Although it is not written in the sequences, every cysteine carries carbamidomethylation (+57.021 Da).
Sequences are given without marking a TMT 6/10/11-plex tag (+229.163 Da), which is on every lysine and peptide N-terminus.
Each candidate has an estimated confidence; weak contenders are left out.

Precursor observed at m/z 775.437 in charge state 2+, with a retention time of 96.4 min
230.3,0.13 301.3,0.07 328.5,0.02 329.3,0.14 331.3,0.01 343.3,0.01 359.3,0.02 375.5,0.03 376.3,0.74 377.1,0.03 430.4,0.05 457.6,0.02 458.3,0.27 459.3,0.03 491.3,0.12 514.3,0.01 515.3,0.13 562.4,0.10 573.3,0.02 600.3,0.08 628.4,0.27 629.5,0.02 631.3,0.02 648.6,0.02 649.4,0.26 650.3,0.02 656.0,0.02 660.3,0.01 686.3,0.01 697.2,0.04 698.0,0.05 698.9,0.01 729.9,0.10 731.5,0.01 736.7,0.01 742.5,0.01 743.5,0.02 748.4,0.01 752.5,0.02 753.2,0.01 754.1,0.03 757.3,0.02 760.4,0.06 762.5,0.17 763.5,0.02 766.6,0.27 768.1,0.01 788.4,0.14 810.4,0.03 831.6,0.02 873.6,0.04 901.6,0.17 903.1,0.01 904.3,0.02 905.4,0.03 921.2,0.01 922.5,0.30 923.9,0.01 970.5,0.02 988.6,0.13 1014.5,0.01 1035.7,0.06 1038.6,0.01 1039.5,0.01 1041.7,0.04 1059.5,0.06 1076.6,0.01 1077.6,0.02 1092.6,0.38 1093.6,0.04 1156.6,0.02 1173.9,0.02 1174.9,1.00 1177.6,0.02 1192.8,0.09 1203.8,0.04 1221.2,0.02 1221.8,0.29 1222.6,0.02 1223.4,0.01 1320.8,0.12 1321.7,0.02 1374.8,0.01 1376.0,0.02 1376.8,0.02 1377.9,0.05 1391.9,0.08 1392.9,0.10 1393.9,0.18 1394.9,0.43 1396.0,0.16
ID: VEGLCLSADK
Certainty: confident
Molecular formula: C61[13C]8H118N14[15N]2O21S | Calculated monoisotopic mass: 1548.8587 Da | Share of listed intensity explained: 58% | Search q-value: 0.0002 | From protein: cysteine desulfurase (PAPYR_904, A0ABQ8UT33) | Protein positions: 379-388 | Taxon: Paratrimastix pyriformis | Observed mass: 1548.859 Da
Peak annotations: {"a1+": 301.3, "b1+": 329.3, "y1+": 376.3, "a2+": 430.4, "b2+": 458.3, "b2+ M+1": 459.3, "y2+": 491.3, "b3+": 515.3, "y3+": 562.4, "a4+": 600.3, "b4+": 628.4, "b4+ M+1": 629.5, "y4+": 649.4, "y4+ M+1": 650.3, "a5+": 760.4, "y5+": 762.5, "y5+ M+1": 763.5, "prec-H2O++": 766.6, "b5+": 788.4, "a6+": 873.6, "b6+": 901.6, "y6-NH3+": 905.4, "y6+": 922.5, "b7-H2O+": 970.5, "b7+": 988.6, "y7+": 1035.7, "b8-H2O+": 1041.7, "b8+": 1059.5, "y8+": 1092.6, "y8+ M+1": 1093.6, "y9-H2O+": 1203.8, "y9+": 1221.8, "y9+ M+1": 1222.6}

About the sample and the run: Sample origin: Paratrimastix pyriformis. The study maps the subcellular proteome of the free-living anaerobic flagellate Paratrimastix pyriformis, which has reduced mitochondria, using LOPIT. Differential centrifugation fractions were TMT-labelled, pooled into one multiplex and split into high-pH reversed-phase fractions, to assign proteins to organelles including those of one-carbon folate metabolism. The sample: material: cells; tmt channels: differential centrifugation subcellular fractions (LOPIT). The protease here was trypsin. Instrument and fragmentation method: Orbitrap Fusion, CID. Low-resolution MS/MS; allow 0.5 m/z on fragment masses.